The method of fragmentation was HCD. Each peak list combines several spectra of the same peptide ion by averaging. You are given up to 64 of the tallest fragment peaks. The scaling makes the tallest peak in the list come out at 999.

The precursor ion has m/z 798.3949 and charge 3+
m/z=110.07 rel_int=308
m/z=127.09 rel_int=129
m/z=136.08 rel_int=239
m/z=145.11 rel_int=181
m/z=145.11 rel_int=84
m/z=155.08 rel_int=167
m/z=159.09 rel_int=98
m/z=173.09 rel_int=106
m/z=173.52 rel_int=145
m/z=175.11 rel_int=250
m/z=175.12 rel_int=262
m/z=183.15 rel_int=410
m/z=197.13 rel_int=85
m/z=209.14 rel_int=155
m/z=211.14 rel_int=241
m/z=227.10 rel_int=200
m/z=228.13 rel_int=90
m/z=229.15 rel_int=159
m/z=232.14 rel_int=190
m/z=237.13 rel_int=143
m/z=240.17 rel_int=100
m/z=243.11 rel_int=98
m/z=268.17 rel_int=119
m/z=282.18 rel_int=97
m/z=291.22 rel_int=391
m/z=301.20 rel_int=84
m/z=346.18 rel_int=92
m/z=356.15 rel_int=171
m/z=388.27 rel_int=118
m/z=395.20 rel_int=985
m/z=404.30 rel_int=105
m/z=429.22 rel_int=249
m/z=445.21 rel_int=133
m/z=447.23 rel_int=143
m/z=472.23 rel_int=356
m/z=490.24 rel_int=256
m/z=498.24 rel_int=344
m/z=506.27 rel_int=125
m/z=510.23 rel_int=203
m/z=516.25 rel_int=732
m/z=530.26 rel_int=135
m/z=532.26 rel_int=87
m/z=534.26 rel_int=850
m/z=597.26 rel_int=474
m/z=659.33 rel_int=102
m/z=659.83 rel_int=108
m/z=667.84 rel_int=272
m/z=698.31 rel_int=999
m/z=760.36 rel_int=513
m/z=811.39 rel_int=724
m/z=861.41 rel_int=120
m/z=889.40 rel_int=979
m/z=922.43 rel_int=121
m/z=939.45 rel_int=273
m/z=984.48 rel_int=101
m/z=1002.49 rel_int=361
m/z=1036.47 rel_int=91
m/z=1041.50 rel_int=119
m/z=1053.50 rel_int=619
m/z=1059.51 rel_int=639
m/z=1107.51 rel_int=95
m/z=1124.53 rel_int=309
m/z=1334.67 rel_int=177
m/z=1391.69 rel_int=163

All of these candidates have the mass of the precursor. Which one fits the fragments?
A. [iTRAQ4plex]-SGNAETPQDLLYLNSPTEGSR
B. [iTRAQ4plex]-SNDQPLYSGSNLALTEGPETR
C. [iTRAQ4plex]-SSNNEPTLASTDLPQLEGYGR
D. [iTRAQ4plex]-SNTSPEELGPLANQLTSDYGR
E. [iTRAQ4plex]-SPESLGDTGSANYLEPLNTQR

D

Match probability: 99%
Identified fragments: internal GP-28 127.09, immonium Y 136.08, whole tag 145.11, internal GP 155.08, y_1 175.12, internal PL-28 183.15, internal PL 211.14, internal PE 227.10, b_1 232.14, internal NQ 243.11, internal LGP 268.17, internal PLA 282.18, b_2 346.18, internal PEE 356.15, y_3 395.20, b_3-18 429.22, b_3 447.23, a_4 506.27, y_4 510.23, b_4-18 516.25, b_4 534.26, y_5 597.26, y_12-17^2 659.33, y_12-17^2 M+1 659.83, y_12^2 667.84, y_6 698.31, b_6 760.36, y_7 811.39, a_7 861.41, b_7 889.40, y_8-17 922.43, y_8 939.45, b_8-18 984.48, b_8 1002.49, y_9-17 1036.47, b_9-18 1041.50, y_9 1053.50, b_9 1059.51, y_10-17 1107.51, y_10 1124.53, y_12 1334.67, y_13 1391.69